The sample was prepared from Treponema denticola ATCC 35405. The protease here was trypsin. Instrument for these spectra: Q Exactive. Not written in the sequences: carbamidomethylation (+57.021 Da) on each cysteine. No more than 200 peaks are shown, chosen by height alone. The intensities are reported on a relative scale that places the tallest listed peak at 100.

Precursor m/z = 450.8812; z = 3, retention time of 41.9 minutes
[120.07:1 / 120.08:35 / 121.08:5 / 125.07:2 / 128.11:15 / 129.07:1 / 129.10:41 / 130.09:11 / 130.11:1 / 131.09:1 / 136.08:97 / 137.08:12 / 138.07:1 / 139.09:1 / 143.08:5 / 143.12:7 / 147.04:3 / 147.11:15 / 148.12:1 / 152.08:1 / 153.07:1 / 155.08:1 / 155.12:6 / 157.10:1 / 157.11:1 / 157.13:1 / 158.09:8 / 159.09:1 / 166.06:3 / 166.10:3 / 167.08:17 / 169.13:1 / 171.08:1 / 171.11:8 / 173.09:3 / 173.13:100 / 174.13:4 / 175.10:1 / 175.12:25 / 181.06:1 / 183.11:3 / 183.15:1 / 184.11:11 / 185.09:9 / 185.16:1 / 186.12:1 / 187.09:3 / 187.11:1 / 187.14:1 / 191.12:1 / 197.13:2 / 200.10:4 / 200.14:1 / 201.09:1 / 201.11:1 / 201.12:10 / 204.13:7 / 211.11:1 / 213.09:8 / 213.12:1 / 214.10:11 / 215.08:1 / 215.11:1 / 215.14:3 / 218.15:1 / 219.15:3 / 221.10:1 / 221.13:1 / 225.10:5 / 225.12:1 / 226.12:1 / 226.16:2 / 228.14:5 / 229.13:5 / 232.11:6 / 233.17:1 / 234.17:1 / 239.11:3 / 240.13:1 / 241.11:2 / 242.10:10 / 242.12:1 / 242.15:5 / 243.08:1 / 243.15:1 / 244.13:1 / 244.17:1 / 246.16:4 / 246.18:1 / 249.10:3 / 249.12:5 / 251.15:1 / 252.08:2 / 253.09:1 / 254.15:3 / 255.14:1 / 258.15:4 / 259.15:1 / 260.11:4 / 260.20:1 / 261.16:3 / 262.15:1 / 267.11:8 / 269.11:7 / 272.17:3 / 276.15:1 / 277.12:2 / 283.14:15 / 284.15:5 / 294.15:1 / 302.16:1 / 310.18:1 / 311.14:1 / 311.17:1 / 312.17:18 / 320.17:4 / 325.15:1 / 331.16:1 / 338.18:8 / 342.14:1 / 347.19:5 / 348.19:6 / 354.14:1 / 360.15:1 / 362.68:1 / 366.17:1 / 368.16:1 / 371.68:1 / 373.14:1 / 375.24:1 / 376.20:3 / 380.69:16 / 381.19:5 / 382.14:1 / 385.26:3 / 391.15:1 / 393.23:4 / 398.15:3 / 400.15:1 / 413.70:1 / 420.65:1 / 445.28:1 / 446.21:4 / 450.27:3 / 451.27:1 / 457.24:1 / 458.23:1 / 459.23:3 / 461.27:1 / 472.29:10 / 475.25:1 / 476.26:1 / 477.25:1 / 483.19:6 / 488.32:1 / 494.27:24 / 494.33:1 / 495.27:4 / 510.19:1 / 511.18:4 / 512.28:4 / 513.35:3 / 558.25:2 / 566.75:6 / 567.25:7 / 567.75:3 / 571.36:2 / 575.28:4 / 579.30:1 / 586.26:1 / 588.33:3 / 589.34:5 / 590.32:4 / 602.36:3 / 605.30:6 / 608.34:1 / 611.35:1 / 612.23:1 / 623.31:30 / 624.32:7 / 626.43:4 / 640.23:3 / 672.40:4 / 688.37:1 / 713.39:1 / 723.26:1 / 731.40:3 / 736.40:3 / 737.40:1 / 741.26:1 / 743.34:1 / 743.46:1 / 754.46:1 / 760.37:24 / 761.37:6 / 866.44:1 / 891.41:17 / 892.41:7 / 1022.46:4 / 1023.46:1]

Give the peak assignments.
175.12 y1 +R; 246.16 y2 +A; 393.23 y3 +F; 494.27 y4 +T; 623.31 y5 +E; 760.37 y6 +H; 380.69 y6++; 891.41 y7 +M; 446.21 y7++; 1022.46 y8 +M; 201.12 b2 +TV; 157.11 y1-H2O; 158.09 y1-NH3; 229.13 y2-NH3; 376.20 y3-NH3; 476.26 y4-H2O; 477.25 y4-NH3; 605.30 y5-H2O; 743.34 y6-NH3; 371.68 y6-H2O++; 566.75 y9-H2O++; 567.25 y9-NH3++; 183.11 b2-H2O; 311.17 b3-H2O; 173.13 a2; 200.14 internal VQ-CO; 221.13 internal TF-CO; 228.14 internal VQ; 232.11 internal QM-CO; 239.11 internal HE-CO; 241.11 internal MH-CO; 249.10 internal HE-H2O; 249.12 internal TF; 260.11 internal QM; 267.11 internal HE; 269.11 internal MH; 368.16 internal HET; 391.15 internal QMM; 398.15 internal MHE; 400.15 internal MMH; 120.08 imm. F; 121.08 imm. F 13C; 174.13 a2 13C; 381.19 y6++ 13C; 495.27 y4 13C; 567.75 y9-NH3++ 13C; 624.32 y5 13C; 761.37 y6 13C; 892.41 y7 13C; 1023.46 y8 13C

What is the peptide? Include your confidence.
TVQMMHETFAR
Probability correct: 0.99

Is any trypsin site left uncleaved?
Missed sites: 0.

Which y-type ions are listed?
y1, y2, y3, y4, y5, y6, y7 and y8.

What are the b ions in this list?
b2.